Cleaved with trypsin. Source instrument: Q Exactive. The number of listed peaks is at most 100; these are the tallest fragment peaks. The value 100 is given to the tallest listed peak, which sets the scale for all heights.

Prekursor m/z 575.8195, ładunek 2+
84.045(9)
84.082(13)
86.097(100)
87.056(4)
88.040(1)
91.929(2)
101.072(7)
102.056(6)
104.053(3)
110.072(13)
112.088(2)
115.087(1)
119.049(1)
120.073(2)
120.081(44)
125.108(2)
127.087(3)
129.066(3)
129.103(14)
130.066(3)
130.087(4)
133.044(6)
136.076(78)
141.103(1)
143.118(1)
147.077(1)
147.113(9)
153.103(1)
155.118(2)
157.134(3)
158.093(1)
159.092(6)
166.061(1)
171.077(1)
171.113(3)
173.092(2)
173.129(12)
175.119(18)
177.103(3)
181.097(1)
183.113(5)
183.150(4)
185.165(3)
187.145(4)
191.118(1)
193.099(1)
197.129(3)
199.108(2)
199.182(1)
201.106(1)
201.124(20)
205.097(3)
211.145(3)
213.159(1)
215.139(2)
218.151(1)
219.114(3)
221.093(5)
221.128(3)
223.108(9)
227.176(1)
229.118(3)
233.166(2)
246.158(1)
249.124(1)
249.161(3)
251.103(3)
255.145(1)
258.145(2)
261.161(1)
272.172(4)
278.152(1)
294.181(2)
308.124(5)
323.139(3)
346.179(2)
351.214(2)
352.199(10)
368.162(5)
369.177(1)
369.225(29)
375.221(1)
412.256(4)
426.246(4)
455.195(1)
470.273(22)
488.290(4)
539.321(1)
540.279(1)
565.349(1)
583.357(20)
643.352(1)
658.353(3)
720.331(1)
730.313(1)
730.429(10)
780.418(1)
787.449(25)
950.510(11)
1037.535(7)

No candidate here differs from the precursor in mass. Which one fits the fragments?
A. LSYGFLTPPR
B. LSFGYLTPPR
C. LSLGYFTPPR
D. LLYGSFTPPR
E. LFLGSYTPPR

It is A, LSYGFLTPPR.

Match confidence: very strong
Matched peaks:
* 175.12 = y1
* 272.17 = y2
* 369.23 = y3
* 470.27 = y4
* 583.36 = y5
* 730.43 = y6
* 787.45 = y7
* 950.51 = y8
* 1037.54 = y9
* 201.12 = b2
* 158.09 = y1-NH3
* 255.15 = y2-NH3
* 351.21 = y3-H2O
* 352.20 = y3-NH3
* 565.35 = y5-H2O
* 183.11 = b2-H2O
* 346.18 = b3-H2O
* 173.13 = a2
* 171.11 = int(TP-CO)
* 177.10 = int(GF-CO)
* 181.10 = int(TP-H2O)
* 187.15 = int(LT-CO)
* 193.10 = int(YG-CO)
* 197.13 = int(LT-H2O)
* 199.11 = int(TP)
* 205.10 = int(GF)
* 215.14 = int(LT)
* 221.09 = int(YG)
* 223.11 = int(SY-CO)
* 233.17 = int(FL-CO)
* 251.10 = int(SY)
* 261.16 = int(FL)
* 308.12 = int(SYG)
* 368.16 = int(YGF)
* 455.20 = int(SYGF)
* 86.10 = imm. L/I
* 112.09 = imm. R-NH3
* 120.08 = imm. F
* 136.08 = imm. Y